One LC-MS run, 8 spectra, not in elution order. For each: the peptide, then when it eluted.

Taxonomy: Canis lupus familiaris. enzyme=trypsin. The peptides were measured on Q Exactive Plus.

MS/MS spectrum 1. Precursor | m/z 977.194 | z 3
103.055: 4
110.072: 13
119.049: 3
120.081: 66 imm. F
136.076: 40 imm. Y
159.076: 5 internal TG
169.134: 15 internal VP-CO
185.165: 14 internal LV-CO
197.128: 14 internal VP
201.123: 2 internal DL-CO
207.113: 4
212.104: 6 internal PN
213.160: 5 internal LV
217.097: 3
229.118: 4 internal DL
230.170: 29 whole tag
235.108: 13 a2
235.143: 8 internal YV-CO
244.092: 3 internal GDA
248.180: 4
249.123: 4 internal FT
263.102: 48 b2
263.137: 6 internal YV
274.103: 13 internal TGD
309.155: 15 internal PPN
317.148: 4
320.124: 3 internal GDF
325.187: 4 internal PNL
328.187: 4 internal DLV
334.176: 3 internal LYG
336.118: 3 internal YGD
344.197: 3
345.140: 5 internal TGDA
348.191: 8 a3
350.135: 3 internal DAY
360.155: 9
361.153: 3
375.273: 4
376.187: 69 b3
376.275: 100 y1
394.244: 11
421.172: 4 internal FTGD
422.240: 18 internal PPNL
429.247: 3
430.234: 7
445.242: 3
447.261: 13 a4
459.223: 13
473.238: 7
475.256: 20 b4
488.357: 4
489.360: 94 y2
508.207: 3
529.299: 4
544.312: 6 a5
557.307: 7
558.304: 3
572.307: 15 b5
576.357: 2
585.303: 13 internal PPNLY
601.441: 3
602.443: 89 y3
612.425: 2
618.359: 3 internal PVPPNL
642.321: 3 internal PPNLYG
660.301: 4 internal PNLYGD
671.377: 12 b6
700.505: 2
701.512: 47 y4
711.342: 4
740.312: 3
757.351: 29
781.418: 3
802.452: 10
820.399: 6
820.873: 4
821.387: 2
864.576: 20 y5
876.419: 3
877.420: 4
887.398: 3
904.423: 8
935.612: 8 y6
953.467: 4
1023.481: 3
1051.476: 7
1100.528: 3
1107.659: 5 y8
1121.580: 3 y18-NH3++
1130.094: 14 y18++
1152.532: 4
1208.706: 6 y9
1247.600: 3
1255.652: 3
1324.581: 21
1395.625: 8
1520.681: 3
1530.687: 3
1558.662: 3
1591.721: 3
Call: FDLVPVPPNLYGDFFTGDAYVILK(+229.16)
Match confidence: 0.99
Other contenders: none
Eluted at 133.3 min

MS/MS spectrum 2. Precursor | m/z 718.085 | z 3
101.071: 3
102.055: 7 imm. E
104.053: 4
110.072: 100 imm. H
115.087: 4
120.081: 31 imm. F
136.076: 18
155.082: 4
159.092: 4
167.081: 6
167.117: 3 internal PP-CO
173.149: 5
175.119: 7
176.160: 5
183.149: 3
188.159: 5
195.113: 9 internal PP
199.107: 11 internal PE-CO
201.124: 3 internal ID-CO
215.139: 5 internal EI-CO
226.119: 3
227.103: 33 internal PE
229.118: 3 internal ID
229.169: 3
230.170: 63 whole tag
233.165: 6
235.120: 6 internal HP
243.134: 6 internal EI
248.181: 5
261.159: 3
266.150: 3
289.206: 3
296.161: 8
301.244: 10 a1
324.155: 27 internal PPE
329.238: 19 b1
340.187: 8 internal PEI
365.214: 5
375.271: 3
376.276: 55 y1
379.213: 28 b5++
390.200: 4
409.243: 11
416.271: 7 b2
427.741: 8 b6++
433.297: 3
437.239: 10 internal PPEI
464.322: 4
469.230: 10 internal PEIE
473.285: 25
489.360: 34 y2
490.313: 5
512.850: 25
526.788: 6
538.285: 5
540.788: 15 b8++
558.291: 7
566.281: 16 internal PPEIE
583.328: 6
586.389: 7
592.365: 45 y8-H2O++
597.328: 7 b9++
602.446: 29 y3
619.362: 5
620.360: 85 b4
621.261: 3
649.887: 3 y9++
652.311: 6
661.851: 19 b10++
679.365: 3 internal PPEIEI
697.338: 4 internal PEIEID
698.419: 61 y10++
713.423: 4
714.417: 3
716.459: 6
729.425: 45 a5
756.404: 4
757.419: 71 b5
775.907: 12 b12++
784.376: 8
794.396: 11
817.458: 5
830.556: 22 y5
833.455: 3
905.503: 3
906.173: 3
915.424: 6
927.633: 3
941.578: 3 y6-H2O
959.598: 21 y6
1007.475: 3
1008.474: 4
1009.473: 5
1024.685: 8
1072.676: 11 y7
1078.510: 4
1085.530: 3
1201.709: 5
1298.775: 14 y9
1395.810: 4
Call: (+229.16)-VSGFHPPEIEIDLLK(+229.16)
Match confidence: 0.99
Other contenders: none
Eluted at 103.6 min

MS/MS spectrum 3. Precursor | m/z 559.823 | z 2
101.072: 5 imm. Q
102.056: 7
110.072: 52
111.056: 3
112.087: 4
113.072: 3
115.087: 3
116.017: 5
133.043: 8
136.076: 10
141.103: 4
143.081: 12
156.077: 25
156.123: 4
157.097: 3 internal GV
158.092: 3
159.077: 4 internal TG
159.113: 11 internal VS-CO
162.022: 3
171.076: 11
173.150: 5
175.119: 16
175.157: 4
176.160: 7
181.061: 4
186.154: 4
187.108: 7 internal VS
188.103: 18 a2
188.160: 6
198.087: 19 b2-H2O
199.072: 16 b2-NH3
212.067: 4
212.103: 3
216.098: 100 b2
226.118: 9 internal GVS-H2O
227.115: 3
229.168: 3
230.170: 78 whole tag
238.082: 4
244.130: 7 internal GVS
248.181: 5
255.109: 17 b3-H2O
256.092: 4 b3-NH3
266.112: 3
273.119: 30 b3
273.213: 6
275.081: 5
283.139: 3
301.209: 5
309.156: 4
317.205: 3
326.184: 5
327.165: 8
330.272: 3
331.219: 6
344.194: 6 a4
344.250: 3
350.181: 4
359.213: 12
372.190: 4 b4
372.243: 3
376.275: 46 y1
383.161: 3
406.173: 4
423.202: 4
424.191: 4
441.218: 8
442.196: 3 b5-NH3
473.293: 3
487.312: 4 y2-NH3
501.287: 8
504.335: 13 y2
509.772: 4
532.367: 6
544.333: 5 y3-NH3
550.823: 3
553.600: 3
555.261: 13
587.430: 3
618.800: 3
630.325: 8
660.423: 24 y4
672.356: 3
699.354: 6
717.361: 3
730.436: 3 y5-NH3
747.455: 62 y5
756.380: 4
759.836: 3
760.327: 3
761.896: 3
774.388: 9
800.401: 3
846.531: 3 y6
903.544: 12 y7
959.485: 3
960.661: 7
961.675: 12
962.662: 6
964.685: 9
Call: NTGVSVGQK(+229.16)
Match confidence: 0.99
Other contenders: none
Eluted at 45.7 min

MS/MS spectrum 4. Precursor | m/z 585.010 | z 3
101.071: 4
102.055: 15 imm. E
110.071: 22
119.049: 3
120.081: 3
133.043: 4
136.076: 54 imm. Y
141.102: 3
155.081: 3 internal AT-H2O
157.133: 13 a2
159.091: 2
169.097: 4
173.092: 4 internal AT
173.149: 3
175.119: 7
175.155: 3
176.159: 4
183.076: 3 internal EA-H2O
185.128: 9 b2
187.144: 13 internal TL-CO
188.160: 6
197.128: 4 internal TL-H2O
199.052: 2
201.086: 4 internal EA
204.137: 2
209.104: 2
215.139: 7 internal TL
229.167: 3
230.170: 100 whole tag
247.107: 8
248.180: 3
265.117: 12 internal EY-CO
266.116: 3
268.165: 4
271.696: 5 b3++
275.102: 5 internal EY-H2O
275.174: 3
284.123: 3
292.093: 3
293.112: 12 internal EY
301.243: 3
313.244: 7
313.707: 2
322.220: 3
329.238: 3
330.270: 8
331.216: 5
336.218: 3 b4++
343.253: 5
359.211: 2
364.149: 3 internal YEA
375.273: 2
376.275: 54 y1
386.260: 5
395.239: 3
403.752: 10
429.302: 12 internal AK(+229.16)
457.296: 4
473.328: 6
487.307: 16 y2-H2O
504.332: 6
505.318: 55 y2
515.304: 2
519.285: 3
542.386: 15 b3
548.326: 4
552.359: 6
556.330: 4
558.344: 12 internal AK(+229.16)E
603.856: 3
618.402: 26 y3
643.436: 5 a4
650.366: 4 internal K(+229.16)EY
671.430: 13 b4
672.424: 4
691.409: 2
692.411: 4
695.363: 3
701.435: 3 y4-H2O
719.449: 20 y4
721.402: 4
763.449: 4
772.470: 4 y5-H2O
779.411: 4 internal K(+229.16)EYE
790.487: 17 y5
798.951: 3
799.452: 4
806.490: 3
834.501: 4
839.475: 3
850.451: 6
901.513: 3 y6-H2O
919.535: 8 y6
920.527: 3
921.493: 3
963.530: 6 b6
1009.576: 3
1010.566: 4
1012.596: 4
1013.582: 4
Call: LAK(+229.16)EYEATLEK(+229.16)
Match confidence: 0.99
Other contenders: none
Eluted at 65.9 min

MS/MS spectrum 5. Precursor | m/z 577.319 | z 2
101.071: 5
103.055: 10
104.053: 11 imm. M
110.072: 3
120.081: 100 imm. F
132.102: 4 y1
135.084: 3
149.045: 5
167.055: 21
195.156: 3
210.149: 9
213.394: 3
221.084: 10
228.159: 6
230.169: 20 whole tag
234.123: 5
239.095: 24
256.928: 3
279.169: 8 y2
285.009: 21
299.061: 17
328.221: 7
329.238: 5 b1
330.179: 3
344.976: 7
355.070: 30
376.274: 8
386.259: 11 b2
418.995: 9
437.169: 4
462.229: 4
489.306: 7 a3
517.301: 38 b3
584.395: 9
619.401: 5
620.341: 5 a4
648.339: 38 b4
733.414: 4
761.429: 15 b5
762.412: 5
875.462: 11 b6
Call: (+229.16)-VGMMLNFL
Match confidence: 0.99
Other contenders: none
Eluted at 129.5 min

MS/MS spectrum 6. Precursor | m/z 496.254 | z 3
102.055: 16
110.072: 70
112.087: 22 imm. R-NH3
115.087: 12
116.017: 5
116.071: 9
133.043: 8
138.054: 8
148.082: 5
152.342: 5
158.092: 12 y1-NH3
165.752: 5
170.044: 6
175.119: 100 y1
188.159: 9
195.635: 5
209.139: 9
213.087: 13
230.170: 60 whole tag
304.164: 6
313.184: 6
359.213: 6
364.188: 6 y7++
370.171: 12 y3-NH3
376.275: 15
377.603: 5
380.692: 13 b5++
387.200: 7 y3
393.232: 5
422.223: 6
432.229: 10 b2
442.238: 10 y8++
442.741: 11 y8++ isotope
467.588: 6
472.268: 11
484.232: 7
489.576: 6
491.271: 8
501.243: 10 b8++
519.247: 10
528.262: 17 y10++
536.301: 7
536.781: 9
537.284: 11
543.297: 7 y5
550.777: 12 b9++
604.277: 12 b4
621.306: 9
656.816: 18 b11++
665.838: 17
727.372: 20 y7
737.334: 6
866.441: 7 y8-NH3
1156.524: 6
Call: (+229.16)-SDGDRPSGVPDR
Match confidence: 0.99
Other contenders: none
Eluted at 41.5 min

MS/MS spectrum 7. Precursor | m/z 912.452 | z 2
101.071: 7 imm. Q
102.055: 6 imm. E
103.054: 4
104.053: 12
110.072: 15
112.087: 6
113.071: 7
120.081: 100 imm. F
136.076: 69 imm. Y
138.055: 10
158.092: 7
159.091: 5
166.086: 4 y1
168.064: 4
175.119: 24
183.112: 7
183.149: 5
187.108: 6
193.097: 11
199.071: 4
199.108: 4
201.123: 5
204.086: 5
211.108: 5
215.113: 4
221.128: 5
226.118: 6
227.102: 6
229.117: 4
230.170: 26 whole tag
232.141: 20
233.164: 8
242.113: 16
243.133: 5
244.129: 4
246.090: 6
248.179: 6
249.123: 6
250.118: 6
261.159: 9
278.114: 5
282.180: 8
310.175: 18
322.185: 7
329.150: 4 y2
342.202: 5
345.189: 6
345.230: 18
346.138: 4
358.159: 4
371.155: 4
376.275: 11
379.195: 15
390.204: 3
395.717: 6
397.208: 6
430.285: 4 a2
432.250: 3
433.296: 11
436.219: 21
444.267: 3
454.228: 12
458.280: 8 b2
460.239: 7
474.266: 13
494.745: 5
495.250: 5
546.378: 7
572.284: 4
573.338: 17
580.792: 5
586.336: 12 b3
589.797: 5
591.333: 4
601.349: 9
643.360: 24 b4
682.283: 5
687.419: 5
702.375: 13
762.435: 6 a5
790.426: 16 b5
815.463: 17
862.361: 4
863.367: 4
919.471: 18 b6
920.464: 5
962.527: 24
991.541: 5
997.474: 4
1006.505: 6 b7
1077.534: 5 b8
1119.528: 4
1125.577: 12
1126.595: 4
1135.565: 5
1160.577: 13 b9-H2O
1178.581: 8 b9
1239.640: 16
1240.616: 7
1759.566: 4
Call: (+229.16)-EVQGFESATFLGYF
Match confidence: 0.99
Other contenders: none
Eluted at 128.2 min

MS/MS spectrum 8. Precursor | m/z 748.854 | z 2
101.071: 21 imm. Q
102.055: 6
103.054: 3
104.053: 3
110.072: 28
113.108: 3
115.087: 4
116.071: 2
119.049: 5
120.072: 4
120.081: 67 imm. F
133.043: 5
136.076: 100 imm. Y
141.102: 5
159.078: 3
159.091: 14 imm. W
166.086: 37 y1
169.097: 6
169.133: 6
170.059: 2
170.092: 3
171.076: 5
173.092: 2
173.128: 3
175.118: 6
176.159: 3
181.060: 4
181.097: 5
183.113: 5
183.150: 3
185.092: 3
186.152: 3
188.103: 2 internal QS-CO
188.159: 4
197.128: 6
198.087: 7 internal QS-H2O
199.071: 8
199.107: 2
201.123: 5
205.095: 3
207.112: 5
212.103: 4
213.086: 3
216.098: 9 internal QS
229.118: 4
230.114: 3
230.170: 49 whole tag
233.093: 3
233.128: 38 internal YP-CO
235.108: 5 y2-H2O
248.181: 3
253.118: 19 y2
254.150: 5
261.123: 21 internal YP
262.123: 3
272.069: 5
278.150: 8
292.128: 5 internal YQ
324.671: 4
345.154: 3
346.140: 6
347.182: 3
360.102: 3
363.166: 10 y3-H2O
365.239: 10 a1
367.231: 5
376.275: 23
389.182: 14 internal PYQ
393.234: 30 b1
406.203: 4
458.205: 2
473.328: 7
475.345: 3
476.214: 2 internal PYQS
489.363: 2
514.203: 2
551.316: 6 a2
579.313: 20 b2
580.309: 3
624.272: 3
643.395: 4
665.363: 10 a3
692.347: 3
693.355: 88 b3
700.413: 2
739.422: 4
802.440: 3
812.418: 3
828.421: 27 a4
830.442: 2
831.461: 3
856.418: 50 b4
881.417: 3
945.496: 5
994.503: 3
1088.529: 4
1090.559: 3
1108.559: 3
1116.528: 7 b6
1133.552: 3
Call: (+229.16)-YWNYPYQSF
Match confidence: 0.99
Other contenders: none
Eluted at 110.4 min